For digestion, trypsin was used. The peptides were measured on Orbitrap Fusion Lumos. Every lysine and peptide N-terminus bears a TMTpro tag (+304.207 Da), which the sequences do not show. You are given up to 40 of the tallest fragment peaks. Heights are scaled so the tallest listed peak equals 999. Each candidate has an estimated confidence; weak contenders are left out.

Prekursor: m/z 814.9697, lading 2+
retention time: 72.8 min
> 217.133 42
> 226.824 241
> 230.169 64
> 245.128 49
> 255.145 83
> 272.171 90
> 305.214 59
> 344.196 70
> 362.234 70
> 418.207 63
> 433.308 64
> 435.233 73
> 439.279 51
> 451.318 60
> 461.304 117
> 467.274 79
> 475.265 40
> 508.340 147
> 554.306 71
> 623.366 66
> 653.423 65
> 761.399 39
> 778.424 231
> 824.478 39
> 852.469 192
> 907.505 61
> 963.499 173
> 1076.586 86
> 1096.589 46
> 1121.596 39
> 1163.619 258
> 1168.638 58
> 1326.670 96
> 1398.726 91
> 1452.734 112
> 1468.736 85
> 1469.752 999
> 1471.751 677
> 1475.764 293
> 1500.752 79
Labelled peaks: 305.21 intact tag, 362.23 b1, 433.31 a2, 451.32 y1, 461.30 b2, 508.34 y2, 623.37 y3, 852.47 y5-NH3, 907.51 b6, 1121.60 b8, 1168.64 y8
Proposed sequence: GVPAMFVN[+0.9840]GK, very strong
Calculated monoisotopic mass: 1627.9253 Da